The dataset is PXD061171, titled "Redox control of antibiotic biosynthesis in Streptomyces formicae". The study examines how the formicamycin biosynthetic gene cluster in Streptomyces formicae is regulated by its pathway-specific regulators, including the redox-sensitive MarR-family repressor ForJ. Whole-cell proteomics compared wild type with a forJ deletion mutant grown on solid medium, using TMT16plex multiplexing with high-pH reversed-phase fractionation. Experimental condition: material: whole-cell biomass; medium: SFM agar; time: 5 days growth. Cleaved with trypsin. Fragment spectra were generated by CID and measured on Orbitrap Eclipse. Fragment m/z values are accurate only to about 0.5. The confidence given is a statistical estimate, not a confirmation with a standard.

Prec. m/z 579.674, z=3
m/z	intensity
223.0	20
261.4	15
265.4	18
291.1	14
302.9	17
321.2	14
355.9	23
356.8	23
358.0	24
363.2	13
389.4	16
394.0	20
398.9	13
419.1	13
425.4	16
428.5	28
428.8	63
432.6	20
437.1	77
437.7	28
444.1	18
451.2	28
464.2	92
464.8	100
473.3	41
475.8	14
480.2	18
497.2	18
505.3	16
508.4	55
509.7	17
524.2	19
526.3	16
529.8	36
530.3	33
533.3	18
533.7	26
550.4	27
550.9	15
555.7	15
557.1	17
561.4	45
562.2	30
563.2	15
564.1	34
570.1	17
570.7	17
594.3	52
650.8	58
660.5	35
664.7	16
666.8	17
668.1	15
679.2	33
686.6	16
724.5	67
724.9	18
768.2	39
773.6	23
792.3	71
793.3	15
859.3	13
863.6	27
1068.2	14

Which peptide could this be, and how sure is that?
[TMTpro]-ELLLTALELFDR
Posterior probability: 99%

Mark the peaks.
437.1 → y3
550.4 → y4
679.2 → y5
792.3 → y6
863.6 → y7
432.6 → y7^2
660.5 → b3
773.6 → b4
473.3 → b6^2
529.8 → b7^2
594.3 → b8^2
650.8 → b9^2
724.5 → b10^2
793.3 → y6+i